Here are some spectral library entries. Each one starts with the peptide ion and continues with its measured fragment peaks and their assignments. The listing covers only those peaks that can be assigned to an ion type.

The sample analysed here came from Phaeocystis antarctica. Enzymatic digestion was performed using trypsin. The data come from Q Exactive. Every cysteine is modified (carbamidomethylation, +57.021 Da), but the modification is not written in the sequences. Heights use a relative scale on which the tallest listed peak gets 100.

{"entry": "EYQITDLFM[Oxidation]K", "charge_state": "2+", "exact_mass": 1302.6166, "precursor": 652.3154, "mz": [101.0711, 102.0553, 120.0807, 129.1020, 130.0861, 136.0754, 147.1125, 230.1489, 265.1178, 275.1021, 276.1350, 293.1120, 294.1473, 330.1648, 403.1599, 421.1701, 441.2157, 477.2332, 490.3023, 554.2961, 605.3284, 669.3262, 706.3757, 770.3730, 819.4633, 883.4533], "RelativeIntensity": [100, 12, 49, 29, 14, 65, 26, 15, 60, 39, 9, 8, 29, 22, 61, 13, 23, 7, 12, 18, 12, 11, 27, 23, 18, 13], "ion": ["Q immonium", "a1", "F immonium", "y1-H2O", "y1-NH3", "Y immonium", "y1", "y2-CH4SO", "a2", "b2-H2O", "y2-H2O", "b2", "y2", "internal ITD", "b3-H2O", "b3", "y3", "internal TDLF", "y4-CH4SO", "y4", "y5-CH4SO", "y5", "y6-CH4SO", "y6", "y7-CH4SO", "y7"]}
Chance of being right: 0.99

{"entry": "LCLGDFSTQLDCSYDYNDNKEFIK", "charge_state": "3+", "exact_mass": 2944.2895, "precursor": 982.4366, "mz": [230.1135, 235.1080, 246.1272, 260.1966, 274.1222, 286.1397, 331.1435, 387.2052, 407.2650, 446.1702, 504.2526, 536.3091, 778.4484, 962.4183, 1007.5202, 1017.9475, 1170.5784, 1280.0570, 1280.5541, 1285.5992, 1430.6792, 1431.6641, 1448.6700, 1535.6943, 1536.7018, 1695.7246, 1810.7842, 1923.8392], "RelativeIntensity": [12, 11, 51, 5, 100, 7, 7, 6, 13, 12, 12, 11, 29, 6, 26, 6, 30, 13, 28, 26, 7, 11, 19, 13, 15, 15, 29, 18], "ion": ["internal TQ", "internal FS", "a2", "y2", "b2", "internal LGD", "internal CLG", "b3", "y3", "internal CLGD", "y8 2+", "y4", "y6", "y15 2+", "y8", "y16-NH3 2+", "y9", "y21 2+", "y21 2+ isotope", "y10", "y11-H2O", "y11-NH3", "y11", "y12", "y12 isotope", "y13", "y14", "y15"]}
Chance of being right: 0.99